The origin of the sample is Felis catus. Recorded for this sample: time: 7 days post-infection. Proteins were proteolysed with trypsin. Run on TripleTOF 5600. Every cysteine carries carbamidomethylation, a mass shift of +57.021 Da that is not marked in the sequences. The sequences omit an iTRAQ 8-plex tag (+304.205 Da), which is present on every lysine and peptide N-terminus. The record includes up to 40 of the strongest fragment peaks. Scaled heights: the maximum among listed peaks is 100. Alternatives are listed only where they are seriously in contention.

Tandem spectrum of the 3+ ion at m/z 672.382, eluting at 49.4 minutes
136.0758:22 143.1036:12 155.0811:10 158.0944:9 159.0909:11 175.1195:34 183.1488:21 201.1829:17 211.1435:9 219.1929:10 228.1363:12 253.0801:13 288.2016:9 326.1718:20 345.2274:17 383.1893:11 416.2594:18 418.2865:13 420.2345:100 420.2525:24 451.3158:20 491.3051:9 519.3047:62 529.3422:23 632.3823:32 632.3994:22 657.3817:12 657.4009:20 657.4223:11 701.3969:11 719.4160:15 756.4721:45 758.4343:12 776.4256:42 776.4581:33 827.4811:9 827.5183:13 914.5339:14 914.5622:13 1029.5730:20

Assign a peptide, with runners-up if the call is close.
DVLSGPLDSAVQLAGLR, probability 0.99

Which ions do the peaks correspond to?
155.0811 [int. GP], 158.0944 [y1-NH3], 175.1195 [y1], 183.1488 [int. PL-CO], 211.1435 [int. PL], 288.2016 [y2], 326.1718 [int. PLD], 345.2274 [y3], 383.1893 [int. GPLD], 416.2594 [y4], 420.2345 [b1], 491.3051 [a2], 519.3047 [b2], 529.3422 [y5], 632.3994 [b3], 657.4009 [y6], 719.4160 [b4], 756.4721 [y7], 758.4343 [b5-H2O], 776.4581 [b5], 827.5183 [y8], 914.5339 [y9], 1029.5730 [y10]

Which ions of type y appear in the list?
y1, y2, y3, y4, y5, y6, y7, y8, y9 and y10.

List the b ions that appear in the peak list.
b1, b2, b3, b4 and b5.

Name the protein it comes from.
Armadillo repeat-containing domain-containing protein (LYPLA2, A0ABI7XYJ4), residues 213 to 229.